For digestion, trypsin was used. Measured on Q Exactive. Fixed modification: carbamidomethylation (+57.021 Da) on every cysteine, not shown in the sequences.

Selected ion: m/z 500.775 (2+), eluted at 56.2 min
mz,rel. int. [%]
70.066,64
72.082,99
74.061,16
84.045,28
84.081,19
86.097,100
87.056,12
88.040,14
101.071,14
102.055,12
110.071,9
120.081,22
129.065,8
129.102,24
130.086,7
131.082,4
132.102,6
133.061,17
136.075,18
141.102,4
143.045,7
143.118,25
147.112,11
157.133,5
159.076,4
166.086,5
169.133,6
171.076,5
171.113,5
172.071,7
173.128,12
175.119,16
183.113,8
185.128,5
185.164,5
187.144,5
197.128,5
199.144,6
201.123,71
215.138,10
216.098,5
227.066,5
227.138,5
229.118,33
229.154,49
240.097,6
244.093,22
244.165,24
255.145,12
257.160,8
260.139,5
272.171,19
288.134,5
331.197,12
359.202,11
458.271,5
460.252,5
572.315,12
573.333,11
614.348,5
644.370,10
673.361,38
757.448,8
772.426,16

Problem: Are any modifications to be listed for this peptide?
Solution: No, nothing to report.

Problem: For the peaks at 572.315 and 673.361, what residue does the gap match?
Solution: gap=101.046; residue=threonine (T); residue mass=101.048

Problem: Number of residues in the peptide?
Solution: Residues: 9.

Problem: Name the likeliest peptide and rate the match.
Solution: DLVTNVSPR
Reliability: very high

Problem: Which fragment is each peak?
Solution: y(1) +R 175.119; y(2) +P 272.171; y(3) +S 359.202; y(4) +V 458.271; y(5) +N 572.315; y(6) +T 673.361; y(7) +V 772.426; b(2) +DL 229.118; y(2)-NH3 255.145; a(1) 88.040; a(2) 201.123; int. TN 216.098; imm P 70.066; imm V 72.082; imm T 74.061; imm L/I 86.097; imm N 87.056

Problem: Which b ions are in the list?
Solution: b2.

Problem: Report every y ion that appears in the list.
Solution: y1, y2, y3, y4, y5, y6 and y7.